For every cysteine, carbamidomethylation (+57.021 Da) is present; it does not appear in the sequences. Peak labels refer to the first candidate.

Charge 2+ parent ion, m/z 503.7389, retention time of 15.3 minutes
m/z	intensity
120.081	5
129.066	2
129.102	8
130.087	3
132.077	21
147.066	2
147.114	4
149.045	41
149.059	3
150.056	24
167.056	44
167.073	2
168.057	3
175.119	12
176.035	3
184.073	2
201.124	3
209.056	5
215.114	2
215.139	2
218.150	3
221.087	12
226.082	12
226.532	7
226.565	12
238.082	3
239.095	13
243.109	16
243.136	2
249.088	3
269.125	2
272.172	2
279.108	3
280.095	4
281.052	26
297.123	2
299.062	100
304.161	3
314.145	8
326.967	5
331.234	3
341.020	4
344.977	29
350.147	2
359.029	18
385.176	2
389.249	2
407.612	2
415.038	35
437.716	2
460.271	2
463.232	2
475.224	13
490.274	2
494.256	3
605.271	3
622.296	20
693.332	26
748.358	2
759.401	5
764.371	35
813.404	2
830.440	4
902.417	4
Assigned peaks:
ion	m/z
immonium F	120.081
y1	175.119
a2	215.114
b2-NH3	226.082
b2	243.109
b3-NH3	297.123
y2	304.161
b3	314.145
y8-H2O²⁺	437.716
y4	475.224
y5-NH3	605.271
y5	622.296
y6	693.332
y7	764.371
Ranking:
- NQAAFGNER [0.99]
Theoretical neutral mass: 1005.4628 Da
Precursor mass error: +0.4 ppm
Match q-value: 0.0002
Protein: sphingolipid C(9)-methyltransferase (FOMPIDRAFT_1044244, S8F2T0)
Location: 272-280
Observed mass: 1005.463 Da

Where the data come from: The specimen is from Fomitopsis pinicola. Enzyme: trypsin. Instrument of acquisition: Orbitrap Exploris 480.